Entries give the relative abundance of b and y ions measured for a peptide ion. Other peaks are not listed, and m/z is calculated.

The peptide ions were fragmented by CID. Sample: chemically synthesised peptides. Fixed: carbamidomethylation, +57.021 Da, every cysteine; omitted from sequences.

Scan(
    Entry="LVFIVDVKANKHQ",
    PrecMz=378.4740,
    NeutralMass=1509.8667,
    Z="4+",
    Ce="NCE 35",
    mz=[213.16, 275.50, 346.86, 360.23, 412.74, 433.58, 466.60, 470.25, 473.31, 519.79, 576.33],
    intensity=[10, 10, 2, 2, 4, 100, 6, 11, 3, 24, 5],
    annotation=["b2", "y7^3", "y9^3", "b3", "y7^2", "y11^3", "y12^3", "y8^2", "b4", "y9^2", "y10^2"]
)

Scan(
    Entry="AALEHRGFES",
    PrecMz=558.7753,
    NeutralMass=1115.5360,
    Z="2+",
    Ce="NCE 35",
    mz=[235.09, 256.17, 366.67, 368.20, 385.21, 431.20, 439.18, 441.73, 487.74, 506.25, 522.27, 523.26, 595.28, 678.37, 732.34, 735.39, 861.38, 882.46, 974.47],
    intensity=[1, 5, 6, 2, 3, 4, 2, 16, 36, 100, 8, 13, 13, 9, 37, 3, 19, 7, 6],
    annotation=["y2", "b3", "y6^2", "b7^2", "b4", "y7^2", "y4", "b8^2", "y8^2", "b9^2", "b5", "y9^2", "y5", "b6", "y6", "b7", "y7", "b8", "y8"]
)

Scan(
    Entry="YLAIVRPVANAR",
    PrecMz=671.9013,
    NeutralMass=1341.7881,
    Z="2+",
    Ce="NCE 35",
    mz=[246.16, 277.15, 314.18, 348.19, 360.20, 392.23, 431.24, 441.77, 461.28, 498.31, 530.30, 533.83, 549.33, 560.34, 590.37, 627.36, 716.45, 783.46, 813.50, 882.53, 912.57, 983.60, 995.61, 1066.65, 1097.65, 1168.68],
    intensity=[2, 32, 1, 34, 2, 2, 5, 4, 7, 5, 3, 8, 2, 3, 3, 100, 32, 3, 1, 4, 7, 9, 1, 2, 12, 25],
    annotation=["y2", "b2", "y6^2", "b3", "y3", "y7^2", "y4", "y8^2", "b4", "y9^2", "y5", "y10^2", "b10^2", "b5", "y11^2", "y6", "b6", "y7", "b7", "y8", "b8", "b9", "y9", "y10", "b10", "b11"]
)

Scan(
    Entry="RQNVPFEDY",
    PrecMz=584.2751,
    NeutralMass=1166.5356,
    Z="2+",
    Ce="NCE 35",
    mz=[182.08, 297.11, 399.21, 426.15, 436.22, 493.74, 498.28, 670.27, 742.40, 871.44, 986.47],
    intensity=[3, 9, 1, 2, 1, 10, 100, 89, 6, 18, 9],
    annotation=["y1", "y2", "b3", "y3", "b7^2", "b8^2", "b4", "y5", "b6", "b7", "b8"]
)

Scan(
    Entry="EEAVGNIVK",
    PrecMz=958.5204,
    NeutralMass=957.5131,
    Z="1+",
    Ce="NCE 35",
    mz=[330.13, 359.27, 429.20, 473.31, 486.22, 530.33, 600.26, 629.40, 700.44, 713.35, 812.41, 829.48],
    intensity=[7, 10, 7, 13, 4, 63, 13, 50, 100, 56, 35, 29],
    annotation=["b3", "y3", "b4", "y4", "b5", "y5", "b6", "y6", "y7", "b7", "b8", "y8"]
)